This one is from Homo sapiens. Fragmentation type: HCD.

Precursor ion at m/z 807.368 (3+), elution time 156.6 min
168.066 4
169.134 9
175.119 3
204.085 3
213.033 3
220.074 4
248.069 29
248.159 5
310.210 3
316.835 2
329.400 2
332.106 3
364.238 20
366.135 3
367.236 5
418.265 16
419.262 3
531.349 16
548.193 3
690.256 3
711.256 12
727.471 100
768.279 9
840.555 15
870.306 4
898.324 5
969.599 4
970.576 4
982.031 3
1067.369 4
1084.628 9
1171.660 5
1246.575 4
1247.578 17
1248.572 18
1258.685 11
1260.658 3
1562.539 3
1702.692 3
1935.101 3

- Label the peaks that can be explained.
  248.159 y2+ | 418.265 y4+ | 531.349 y5+ | 727.471 y7+ | 364.238 y7++ | 840.555 y8+ | 969.599 y9+ | 1084.628 y10+ | 1171.660 y11+ | 1258.685 y12+ | 248.069 b2+ | 548.193 b4+ | 711.256 b5+ | 768.279 b6+ | 898.324 b7-NH3+ | 1562.539 b13-H2O+ | 220.074 a2+ | 310.210 int LPV | 332.106 int SDE | 367.236 int PVLG

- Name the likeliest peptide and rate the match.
  1) SC(cam)WNYGFSC(cam)SSDELPVLGLTK	0.99

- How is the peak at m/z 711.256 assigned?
  The m/z 711.256 peak is b5+, meaning the first 5 residues (SCWNY), charge 1+.

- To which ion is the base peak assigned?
  m/z 727.471 is y7+: the last 7 residues (PVLGLTK), charge 1+.

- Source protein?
  Galectin-3-binding protein (LGALS3BP, Q08380), residues 488 to 508.

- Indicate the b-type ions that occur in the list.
  b2, b4, b5 and b6.